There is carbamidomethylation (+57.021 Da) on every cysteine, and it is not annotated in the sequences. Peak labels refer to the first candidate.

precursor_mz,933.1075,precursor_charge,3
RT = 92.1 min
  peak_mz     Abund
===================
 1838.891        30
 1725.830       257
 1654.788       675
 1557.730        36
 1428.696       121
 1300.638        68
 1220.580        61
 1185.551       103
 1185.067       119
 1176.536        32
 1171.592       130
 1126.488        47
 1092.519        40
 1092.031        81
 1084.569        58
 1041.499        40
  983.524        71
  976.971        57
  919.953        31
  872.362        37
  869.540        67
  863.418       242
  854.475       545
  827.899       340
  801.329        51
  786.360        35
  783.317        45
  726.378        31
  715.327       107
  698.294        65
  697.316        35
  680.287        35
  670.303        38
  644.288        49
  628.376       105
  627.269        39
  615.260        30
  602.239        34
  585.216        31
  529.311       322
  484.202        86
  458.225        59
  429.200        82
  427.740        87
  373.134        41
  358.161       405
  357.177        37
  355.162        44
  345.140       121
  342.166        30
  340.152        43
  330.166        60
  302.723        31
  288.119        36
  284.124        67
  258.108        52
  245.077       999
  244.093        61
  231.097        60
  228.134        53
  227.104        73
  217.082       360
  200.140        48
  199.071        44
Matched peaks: y4 (529.311); y5 (628.376); y7 (854.475); y7^2+ (427.740); y8 (983.524); y9 (1084.569); y10 (1171.592); y11 (1300.638); y13 (1428.696); y14 (1557.730); y15 (1654.788); y15^2+ (827.899); y16 (1725.830); y16^2+ (863.418); y17 (1838.891); y17^2+ (919.953); y18^2+ (976.971); y19^2+ (1041.499); y20^2+ (1092.031); y22^2+ (1185.067); y23^2+ (1220.580); b2 (245.077); b3 (358.161); b4 (429.200); b6 (615.260); y22-NH3^2+ (1176.536); b3-H2O (340.152); b7-H2O (698.294); b11-NH3 (1126.488); a2 (217.082); a3 (330.166); int(NI-CO) (200.140); int(PE) (227.104); int(NI) (228.134); int(ET) (231.097); int(EN) (244.093); int(AGE) (258.108); int(PEG) (284.124); int(GET) (288.119); int(TEN) (345.140); int(APEG) (355.162); int(ENI) (357.177); int(TENI) (458.225); int(PEGAE) (484.202)
Putative peptide: DELAGETENIAPEGAESTEPEVPREK (confident, 99%)
Modifications: none
Error: +2.5 ppm
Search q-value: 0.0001
Protein match: Hyaluronan/mRNA-binding protein domain-containing protein (vig-1, H2KYR1)
Protein positions: 210-235
Species: Caenorhabditis elegans
Precursor neutral mass: 2796.301 Da
Order not fixed by the main ion series: D1-E2, G5-E6, G14-A15, P20-E21, P23-K26

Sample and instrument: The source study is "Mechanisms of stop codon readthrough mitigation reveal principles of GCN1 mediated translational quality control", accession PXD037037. The study's record names Caenorhabditis elegans and Homo sapiens. The proteins were cleaved with trypsin. Mass spectrometer Q Exactive HF, fragmentation HCD.